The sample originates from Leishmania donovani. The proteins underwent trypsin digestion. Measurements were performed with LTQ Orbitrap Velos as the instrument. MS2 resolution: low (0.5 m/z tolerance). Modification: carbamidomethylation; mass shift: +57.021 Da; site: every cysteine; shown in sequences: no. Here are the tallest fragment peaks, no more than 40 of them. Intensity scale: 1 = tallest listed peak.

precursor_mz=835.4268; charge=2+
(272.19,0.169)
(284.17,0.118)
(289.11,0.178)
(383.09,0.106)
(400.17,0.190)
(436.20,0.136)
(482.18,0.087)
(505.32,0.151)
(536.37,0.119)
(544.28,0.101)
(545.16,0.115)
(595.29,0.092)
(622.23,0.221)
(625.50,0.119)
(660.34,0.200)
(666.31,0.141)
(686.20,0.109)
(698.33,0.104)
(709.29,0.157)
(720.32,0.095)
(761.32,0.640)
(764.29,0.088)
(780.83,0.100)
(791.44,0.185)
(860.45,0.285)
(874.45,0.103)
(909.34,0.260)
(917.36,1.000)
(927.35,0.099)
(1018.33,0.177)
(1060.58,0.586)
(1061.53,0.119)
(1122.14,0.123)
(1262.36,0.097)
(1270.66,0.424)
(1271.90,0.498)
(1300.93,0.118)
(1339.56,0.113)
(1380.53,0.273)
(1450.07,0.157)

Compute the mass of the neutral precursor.
Using (m/z − 1.00728) × 2, the mass is 1668.839 Da.

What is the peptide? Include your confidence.
VGDQPIE(+14.02)GVTDTTAPR
Estimated confidence: 0.90
Also possible: none found

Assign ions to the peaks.
272.19 is y(2)+ or b(3)+, 383.09 is b(4)-NH3+, 400.17 is b(4)+, 545.16 is y(5)+, 660.34 is y(6)+, 761.32 is y(7)+, 860.45 is y(8)+, 909.34 is b(9)+, 917.36 is y(9)+, 1060.58 is y(10)+, 1061.53 is y(10)+ M+1, 1270.66 is y(12)+

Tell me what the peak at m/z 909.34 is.
m/z: 909.34 | Ion: b(9)+ | Description: the first 9 residues (VGDQPIEGV), charge 1+

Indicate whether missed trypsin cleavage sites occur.
No, none.